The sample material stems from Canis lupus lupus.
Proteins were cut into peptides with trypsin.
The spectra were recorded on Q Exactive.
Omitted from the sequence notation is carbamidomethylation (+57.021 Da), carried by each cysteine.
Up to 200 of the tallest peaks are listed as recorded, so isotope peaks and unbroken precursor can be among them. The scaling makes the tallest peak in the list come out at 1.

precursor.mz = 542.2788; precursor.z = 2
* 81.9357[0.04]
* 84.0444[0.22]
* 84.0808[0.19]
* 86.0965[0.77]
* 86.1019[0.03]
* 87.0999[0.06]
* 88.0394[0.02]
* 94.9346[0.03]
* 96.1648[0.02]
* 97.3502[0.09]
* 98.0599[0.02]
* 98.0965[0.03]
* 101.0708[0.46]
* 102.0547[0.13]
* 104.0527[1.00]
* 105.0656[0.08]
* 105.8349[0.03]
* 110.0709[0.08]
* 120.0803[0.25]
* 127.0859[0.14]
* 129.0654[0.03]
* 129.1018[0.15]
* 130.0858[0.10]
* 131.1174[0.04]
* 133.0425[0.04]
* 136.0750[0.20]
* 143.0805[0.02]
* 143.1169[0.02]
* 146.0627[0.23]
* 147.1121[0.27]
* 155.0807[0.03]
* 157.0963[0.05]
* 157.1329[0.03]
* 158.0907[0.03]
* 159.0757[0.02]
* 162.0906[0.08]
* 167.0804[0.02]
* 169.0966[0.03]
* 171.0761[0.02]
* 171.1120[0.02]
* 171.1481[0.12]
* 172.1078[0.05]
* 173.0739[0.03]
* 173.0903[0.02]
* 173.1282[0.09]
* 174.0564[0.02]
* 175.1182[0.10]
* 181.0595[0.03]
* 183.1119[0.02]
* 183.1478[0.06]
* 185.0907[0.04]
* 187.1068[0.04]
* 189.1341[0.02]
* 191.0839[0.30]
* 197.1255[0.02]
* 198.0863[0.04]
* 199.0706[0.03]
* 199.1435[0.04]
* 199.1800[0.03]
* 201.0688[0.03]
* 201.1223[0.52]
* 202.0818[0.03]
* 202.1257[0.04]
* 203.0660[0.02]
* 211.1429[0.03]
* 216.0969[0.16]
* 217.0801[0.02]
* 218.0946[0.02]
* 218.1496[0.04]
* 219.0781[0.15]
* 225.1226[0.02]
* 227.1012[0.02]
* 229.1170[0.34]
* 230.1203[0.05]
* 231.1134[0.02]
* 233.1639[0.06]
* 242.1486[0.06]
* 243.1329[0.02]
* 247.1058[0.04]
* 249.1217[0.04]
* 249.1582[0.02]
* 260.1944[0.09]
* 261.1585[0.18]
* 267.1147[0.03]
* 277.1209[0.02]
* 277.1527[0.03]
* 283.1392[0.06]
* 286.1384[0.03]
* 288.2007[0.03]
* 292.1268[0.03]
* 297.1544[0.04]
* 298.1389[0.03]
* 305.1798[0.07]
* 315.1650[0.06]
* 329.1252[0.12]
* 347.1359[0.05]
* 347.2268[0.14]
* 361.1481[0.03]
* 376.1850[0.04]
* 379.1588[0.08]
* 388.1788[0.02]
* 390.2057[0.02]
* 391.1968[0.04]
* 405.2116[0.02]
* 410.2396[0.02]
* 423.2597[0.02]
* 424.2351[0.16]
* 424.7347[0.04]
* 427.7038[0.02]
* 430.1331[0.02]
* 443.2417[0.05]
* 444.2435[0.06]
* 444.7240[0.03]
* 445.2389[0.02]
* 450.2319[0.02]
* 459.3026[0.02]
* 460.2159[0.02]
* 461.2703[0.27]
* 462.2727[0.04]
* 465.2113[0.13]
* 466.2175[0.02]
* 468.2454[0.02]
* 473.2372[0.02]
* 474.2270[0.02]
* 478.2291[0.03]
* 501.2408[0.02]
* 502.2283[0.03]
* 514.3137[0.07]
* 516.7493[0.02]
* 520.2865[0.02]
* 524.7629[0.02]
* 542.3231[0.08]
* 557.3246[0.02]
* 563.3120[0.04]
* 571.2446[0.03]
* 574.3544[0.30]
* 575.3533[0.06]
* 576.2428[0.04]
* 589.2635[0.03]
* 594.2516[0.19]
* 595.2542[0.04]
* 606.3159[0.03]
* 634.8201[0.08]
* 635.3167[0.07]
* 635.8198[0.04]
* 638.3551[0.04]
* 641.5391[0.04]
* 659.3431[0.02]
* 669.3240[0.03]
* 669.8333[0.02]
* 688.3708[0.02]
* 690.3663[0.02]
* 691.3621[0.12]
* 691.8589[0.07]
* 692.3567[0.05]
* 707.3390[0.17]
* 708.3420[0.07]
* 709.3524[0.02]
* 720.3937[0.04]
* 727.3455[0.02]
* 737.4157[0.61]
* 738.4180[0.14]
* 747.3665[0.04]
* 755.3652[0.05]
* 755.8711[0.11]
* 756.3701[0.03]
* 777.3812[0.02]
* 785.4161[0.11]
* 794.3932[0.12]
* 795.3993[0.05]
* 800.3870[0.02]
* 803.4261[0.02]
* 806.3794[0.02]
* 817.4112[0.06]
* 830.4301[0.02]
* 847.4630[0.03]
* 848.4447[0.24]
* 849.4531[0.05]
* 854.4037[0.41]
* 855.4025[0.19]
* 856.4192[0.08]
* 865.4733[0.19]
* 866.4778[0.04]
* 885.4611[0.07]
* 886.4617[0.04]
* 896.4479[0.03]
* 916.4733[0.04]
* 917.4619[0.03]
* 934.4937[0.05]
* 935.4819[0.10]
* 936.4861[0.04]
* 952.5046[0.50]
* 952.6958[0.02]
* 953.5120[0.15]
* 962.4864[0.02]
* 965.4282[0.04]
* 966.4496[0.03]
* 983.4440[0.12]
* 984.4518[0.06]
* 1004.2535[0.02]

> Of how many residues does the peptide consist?
The peptide has 9 residues.

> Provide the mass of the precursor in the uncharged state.
1082.543 Da, obtained as 2 × (m/z − 1.00728).

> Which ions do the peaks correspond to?
147.1121 is y1 +K; 260.1944 is y2 +L; 347.2268 is y3 +S; 461.2703 is y4 +N; 574.3544 is y5 +L; 737.4157 is y6 +Y; 865.4733 is y7 +Q; 952.5046 is y8 +S; 219.0781 is b2 +MS; 347.1359 is b3 +Q; 129.1018 is y1-H2O; 130.0858 is y1-NH3; 444.2435 is y4-NH3; 557.3246 is y5-NH3; 720.3937 is y6-NH3; 847.4630 is y7-H2O; 848.4447 is y7-NH3; 424.2351 is y7-H2O++; 934.4937 is y8-H2O; 935.4819 is y8-NH3; 468.2454 is y8-NH3++; 201.0688 is b2-H2O; 329.1252 is b3-H2O; 191.0839 is a2; 173.1282 is int. SL-CO; 183.1119 is int. SL-H2O; 198.0863 is int. SQ-H2O; 201.1223 is int. SL; 202.0818 is int. NS; 216.0969 is int. SQ; 249.1582 is int. YL-CO; 277.1527 is int. YL; 292.1268 is int. QY; 297.1544 is int. LNS-H2O; 315.1650 is int. LNS; 361.1481 is int. SQY-H2O; 379.1588 is int. SQY; 391.1968 is int. YLN; 405.2116 is int. QYL; 478.2291 is int. YLNS; 84.0444 is Imm-Q-NH3; 84.0808 is Imm-K-NH3; 86.0965 is Imm-L/I; 101.0708 is Imm-Q; 104.0527 is Imm-M; 136.0750 is Imm-Y; 87.0999 is Imm-L/I 13C; 202.1257 is int. SL 13C; 424.7347 is y7-H2O++ 13C; 462.2727 is y4 13C; 575.3533 is y5 13C; 738.4180 is y6 13C; 849.4531 is y7-NH3 13C; 866.4778 is y7 13C; 936.4861 is y8-NH3 13C; 953.5120 is y8 13C

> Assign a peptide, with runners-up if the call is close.
MSQYLNSLK, 0.99
Probable co-eluting peptide: VEFLECSAK, charge 2, m/z 541.76; its peaks: 218.1496 is y2; 229.1170 is b2; 305.1798 is y3; 376.1850 is b3; 465.2113 is y4; 594.2516 is y5; 707.3390 is y6; 854.4037 is y7; 983.4440 is y8